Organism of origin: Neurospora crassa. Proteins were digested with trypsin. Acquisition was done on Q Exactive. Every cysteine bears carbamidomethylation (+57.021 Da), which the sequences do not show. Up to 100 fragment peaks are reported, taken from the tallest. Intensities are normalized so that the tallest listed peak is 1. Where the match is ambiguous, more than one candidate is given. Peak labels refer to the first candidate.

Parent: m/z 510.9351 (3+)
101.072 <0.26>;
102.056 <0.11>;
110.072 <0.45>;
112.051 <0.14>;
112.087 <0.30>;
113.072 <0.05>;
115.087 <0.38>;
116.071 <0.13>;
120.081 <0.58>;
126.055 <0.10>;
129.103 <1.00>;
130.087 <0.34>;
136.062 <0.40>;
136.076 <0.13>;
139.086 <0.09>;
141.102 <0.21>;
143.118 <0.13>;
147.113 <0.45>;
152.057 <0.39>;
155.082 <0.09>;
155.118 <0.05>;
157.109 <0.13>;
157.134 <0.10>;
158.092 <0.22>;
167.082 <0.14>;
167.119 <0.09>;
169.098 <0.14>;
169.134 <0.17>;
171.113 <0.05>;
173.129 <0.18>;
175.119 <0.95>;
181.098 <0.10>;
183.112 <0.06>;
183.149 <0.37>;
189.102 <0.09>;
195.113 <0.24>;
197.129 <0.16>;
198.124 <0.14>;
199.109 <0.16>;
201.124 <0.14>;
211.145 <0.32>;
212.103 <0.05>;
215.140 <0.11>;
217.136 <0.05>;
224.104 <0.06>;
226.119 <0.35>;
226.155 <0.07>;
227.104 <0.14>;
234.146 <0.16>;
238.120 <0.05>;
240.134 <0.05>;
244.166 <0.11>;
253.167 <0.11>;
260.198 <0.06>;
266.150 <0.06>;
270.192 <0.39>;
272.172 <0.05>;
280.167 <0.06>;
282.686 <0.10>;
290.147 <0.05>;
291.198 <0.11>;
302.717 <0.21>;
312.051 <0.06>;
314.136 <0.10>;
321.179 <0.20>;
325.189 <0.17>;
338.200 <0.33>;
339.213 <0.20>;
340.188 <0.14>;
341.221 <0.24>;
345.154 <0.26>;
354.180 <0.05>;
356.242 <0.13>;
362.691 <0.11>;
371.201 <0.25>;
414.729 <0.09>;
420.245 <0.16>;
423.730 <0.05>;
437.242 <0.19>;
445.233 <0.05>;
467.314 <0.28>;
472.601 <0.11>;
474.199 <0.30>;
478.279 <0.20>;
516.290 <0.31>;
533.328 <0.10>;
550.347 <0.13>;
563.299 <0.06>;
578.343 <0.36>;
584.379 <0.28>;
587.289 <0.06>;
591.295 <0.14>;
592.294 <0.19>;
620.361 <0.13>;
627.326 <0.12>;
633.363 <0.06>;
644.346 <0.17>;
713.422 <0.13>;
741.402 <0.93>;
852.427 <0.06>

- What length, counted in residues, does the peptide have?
  12 residues long.

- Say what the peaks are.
  101.072	Imm-Q
112.087	Imm-R-17
157.109	y1-18
158.092	y1-17
175.119	y1
253.167	b2-17
270.192	b2
282.686	b5-98^2+
339.213	b3-98
354.180	int. QPQ
362.691	y6-17^2+
371.201	y6^2+
467.314	b4-98
478.279	precursor-98^3+
516.290	y4
627.326	y5-17
644.346	y5
741.402	y6
852.427	y7-17

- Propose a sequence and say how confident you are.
  RLS[Phospho]KPQPQQNVR
Assignment confidence: 99%
Other candidates: none close